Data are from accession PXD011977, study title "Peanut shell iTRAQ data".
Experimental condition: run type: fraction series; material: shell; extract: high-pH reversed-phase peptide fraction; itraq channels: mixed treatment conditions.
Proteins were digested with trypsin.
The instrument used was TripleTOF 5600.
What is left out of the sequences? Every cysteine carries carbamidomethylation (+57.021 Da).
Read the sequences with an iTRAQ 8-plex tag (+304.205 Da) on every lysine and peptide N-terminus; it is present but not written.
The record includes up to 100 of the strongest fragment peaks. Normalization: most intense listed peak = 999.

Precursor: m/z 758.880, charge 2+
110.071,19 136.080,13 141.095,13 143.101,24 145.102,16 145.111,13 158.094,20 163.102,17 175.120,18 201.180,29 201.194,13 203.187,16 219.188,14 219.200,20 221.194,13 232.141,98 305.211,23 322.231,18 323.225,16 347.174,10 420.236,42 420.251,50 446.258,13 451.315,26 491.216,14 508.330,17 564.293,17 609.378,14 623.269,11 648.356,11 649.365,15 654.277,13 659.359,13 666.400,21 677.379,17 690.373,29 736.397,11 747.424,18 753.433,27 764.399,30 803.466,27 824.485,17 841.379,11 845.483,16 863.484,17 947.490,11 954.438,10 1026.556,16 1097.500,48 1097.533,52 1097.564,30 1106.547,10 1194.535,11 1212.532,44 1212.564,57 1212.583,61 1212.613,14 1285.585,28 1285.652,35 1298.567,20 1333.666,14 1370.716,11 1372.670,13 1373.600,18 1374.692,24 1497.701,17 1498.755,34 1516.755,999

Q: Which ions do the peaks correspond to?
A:
m/z 175.120: y1 +R
m/z 232.141: y2 +G
m/z 491.216: y5 +SGD
m/z 654.277: y6 +Y
m/z 1097.533: y11
m/z 420.236: b1 +D
m/z 564.293: b3 +GS
m/z 677.379: b4 +L
m/z 764.399: b5 +S
m/z 863.484: b6 +V
m/z 1026.556: b7 +Y
m/z 158.094: y1-17
m/z 659.359: b4-18
m/z 845.483: b6-18
m/z 1516.755: precursor
m/z 305.211: cleaved tag

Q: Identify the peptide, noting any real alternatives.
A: DGSLSVYSGDGR - 0.99

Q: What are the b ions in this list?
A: b1, b3, b4, b5, b6 and b7.

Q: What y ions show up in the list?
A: y1, y2, y5, y6 and y11.

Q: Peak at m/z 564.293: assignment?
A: The annotation at m/z 564.293 is b3, which stands for the first 3 residues (DGS), charge 1+.